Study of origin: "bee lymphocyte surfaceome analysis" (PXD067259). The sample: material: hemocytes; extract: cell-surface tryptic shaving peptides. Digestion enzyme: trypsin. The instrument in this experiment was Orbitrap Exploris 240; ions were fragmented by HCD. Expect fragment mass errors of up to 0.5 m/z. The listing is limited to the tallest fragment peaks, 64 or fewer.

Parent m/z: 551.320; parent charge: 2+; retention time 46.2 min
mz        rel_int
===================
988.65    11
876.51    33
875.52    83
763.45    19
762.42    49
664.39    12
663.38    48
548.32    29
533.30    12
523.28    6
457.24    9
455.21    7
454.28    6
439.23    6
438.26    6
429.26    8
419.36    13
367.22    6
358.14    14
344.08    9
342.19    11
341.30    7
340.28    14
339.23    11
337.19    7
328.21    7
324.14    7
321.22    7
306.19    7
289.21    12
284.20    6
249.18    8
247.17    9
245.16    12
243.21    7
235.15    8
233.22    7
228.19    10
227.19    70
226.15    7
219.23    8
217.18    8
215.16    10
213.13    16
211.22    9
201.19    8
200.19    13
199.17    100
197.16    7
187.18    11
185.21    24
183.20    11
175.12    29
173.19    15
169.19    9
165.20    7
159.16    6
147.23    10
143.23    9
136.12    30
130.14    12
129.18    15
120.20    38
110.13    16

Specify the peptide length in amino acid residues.
9 amino acid residues.

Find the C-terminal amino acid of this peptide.
R, that is, arginine.

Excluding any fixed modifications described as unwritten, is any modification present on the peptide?
No, none.

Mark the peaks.
a2 199.17 | y7 875.52 | b2 227.19 | y6 762.42 | y5 663.38 | y7 isotope 876.51 | y1 175.12 | y4 548.32 | y6 isotope 763.45 | b3 340.28 | y3 419.36 | y5 isotope 664.39 | y2-NH3 289.21 | y8 988.65 | y7-H2O 2+ 429.26 | y2 306.19 | b4 439.23 | y7 2+ 438.26

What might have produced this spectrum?
1. LLLVDEIMR: 99%

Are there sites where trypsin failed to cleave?
There are none.

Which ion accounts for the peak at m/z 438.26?
Assignment for m/z 438.26: y7 2+, i.e. the last 7 residues (LVDEIMR), charge 2+.

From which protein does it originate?
T-complex protein 1 subunit zeta (LOC551295, A0A7M7ML72), residues 515 to 523.